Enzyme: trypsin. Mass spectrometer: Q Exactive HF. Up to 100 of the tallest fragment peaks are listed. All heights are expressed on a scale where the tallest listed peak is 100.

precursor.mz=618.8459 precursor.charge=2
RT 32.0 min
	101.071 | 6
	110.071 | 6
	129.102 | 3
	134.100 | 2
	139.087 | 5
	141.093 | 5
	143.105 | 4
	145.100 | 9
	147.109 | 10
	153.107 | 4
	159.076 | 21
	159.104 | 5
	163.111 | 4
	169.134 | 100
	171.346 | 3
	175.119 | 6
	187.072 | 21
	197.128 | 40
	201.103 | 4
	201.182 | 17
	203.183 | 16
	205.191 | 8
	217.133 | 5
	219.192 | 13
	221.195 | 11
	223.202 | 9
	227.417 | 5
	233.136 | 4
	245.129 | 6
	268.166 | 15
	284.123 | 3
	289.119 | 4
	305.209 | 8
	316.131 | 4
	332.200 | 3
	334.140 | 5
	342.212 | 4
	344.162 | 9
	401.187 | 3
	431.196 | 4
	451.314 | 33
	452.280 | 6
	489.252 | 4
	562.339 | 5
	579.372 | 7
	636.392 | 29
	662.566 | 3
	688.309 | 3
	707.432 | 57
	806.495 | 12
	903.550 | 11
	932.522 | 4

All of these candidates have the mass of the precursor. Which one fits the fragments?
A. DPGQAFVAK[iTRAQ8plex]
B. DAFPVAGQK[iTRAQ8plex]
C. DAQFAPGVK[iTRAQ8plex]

Selected: B, DAFPVAGQK[iTRAQ8plex].

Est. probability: 99%
Peak assignments: {"101.071": "immonium Q", "159.076": "a2", "187.072": "b2", "268.166": "int(PVA)", "305.209": "cleaved tag", "316.131": "b3-H2O", "334.140": "b3", "431.196": "b4", "451.314": "y1", "452.280": "y6²⁺", "562.339": "y2-NH3", "579.372": "y2", "636.392": "y3", "707.432": "y4", "806.495": "y5", "903.550": "y6"}